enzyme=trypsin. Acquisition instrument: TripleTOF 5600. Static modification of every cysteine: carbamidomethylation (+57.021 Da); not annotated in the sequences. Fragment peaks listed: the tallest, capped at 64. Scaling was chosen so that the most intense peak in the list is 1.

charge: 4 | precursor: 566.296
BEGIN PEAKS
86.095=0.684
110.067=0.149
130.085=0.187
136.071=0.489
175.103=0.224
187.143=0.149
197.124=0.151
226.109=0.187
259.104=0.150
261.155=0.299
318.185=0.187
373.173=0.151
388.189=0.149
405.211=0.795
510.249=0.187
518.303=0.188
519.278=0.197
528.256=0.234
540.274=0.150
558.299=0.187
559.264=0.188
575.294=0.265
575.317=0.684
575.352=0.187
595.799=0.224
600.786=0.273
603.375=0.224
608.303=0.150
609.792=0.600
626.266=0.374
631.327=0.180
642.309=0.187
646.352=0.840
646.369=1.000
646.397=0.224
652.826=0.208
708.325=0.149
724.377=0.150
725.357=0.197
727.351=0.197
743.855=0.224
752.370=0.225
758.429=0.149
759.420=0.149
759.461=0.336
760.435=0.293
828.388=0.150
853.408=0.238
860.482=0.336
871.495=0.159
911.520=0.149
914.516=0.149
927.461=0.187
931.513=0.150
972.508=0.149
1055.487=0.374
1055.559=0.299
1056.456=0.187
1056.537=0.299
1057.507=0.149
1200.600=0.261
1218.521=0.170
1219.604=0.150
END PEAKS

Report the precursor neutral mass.
It comes to 2261.155 Da, via (m/z − 1.00728) × 4.

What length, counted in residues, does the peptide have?
Length: 21 residues.

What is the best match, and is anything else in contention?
{"TTSCQHLVQYLATIAGISGNK": "confident, 99%"}

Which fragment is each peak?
[(86.095, "imm. L/I"), (130.085, "y1-NH3"), (259.104, "SGN internal"), (261.155, "y2"), (388.189, "y4-NH3"), (405.211, "y4"), (518.303, "y5"), (528.256, "b9 2+"), (558.299, "y6-NH3"), (575.317, "y6"), (600.786, "b10-H2O 2+"), (609.792, "b10 2+"), (646.352, "y7"), (743.855, "b13-NH3 2+"), (752.370, "b13 2+"), (860.482, "y9"), (931.513, "y10"), (1055.487, "b9")]

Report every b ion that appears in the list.
b9, b10 and b13.